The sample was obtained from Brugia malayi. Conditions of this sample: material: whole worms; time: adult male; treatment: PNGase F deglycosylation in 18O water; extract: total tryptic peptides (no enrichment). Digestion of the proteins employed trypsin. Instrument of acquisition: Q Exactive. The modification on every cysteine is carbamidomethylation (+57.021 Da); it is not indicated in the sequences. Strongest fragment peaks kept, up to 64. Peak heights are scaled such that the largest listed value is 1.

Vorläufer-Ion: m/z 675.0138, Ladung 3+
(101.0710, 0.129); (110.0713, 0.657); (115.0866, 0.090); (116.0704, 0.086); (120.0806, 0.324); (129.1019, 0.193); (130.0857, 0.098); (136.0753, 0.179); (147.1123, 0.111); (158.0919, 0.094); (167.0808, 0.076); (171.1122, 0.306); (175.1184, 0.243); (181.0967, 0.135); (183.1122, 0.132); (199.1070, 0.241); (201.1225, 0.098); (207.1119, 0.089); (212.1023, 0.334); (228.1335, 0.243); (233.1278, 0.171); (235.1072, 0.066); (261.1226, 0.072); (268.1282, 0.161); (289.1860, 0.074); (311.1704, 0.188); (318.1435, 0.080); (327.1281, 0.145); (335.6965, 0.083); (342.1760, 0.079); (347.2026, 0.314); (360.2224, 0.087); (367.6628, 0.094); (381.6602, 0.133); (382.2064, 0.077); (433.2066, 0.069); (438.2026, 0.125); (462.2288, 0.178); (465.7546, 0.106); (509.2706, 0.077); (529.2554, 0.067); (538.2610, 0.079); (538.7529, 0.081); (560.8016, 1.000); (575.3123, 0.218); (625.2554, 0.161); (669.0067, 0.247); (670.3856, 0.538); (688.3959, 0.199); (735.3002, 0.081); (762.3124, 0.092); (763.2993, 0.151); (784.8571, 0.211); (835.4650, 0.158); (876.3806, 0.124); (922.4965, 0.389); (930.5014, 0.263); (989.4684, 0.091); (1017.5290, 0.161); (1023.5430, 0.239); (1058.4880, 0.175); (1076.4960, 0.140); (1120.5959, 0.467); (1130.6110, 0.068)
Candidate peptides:
1. QGDLNDHLLSPYPNVAAAK (confidence 90%)
Chemical formula: C89H139N25O29; Precursor mass error: +1.2 ppm; Bond coverage: 7 of 18; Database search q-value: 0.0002; Protein match: BMA-CYC-1 (bma-cyc-1, A0A0K0IZY1); Precursor neutral mass: 2022.020 Da
Annotation: 110.0713 -> imm(H), 670.3856 -> y7, 930.5014 -> y9, 669.0067 -> parent-H2O+++, 129.1019 -> y1-H2O, 311.1704 -> internal PNV, 136.0753 -> imm(Y), 625.2554 -> b6-H2O, 1017.5290 -> y10, 763.2993 -> b7-NH3, 1076.4960 -> b10-NH3, 381.6602 -> b7-H2O++, 101.0710 -> a1, 438.2026 -> b8-H2O++, 876.3806 -> b8-NH3, 147.1123 -> y1, 465.7546 -> y9++, 130.0857 -> y1-NH3, 201.1225 -> y2-NH3, 158.0919 -> a2, 762.3124 -> b7-H2O, 989.4684 -> b9-NH3, 360.2224 -> y4, 335.6965 -> y7++, 538.7529 -> b10-NH3++, 538.2610 -> b10-H2O++, 382.2064 -> internal PNVA, 509.2706 -> y10++, 289.1860 -> y3, 1130.6110 -> y11
Further peaks fit a co-eluting peptide: AGVPTSFLIDATR/2 at m/z 674.37, with 175.1184 -> y1, 228.1335 -> b3, 347.2026 -> y3, 462.2288 -> y4, 575.3123 -> y5, 688.3959 -> y6, 835.4650 -> y7, 922.4965 -> y8, 1023.5430 -> y9, 1120.5959 -> y10